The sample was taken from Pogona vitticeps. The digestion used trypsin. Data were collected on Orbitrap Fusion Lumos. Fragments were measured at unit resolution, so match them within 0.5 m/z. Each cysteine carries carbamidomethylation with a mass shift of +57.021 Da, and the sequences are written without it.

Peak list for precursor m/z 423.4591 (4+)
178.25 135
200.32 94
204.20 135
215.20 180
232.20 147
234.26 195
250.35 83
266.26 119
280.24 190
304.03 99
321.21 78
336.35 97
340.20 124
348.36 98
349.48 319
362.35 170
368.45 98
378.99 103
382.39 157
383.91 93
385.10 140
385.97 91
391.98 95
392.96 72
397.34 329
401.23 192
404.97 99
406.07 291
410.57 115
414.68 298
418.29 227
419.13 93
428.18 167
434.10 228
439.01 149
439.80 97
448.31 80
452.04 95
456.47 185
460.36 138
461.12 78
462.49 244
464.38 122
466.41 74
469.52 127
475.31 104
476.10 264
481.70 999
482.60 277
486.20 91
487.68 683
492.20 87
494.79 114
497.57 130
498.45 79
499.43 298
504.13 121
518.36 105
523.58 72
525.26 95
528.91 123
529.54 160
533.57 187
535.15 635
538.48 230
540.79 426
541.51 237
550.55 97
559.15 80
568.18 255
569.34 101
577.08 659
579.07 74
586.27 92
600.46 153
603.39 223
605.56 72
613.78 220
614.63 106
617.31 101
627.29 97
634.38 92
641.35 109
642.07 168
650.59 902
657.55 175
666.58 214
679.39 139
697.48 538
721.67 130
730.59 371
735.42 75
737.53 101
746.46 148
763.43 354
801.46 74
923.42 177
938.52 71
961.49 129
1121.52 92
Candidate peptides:
  ACCFARVEPTHKSK, firm, 99%
Modifications: only the fixed ones
Chemical formula: C71H115N23O21S2
Calculated monoisotopic mass: 1689.8079 Da
Precursor error: -0.4 ppm
Order not fixed by the main ion series: V7-E8, S13-K14
Labelled peaks: b2 = 232.20, y2 = 234.26, y6 2+ = 349.48, y3 = 362.35, b6 2+ = 383.91, b3 = 391.98, y12 3+ = 487.68, y4 = 499.43, y13 3+ = 540.79, y9 2+ = 541.51, y10 2+ = 577.08, y5 = 600.46, y11 2+ = 650.59, y6-H2O = 679.39, y6 = 697.48, y12 2+ = 730.59, y13-H2O 2+ = 801.46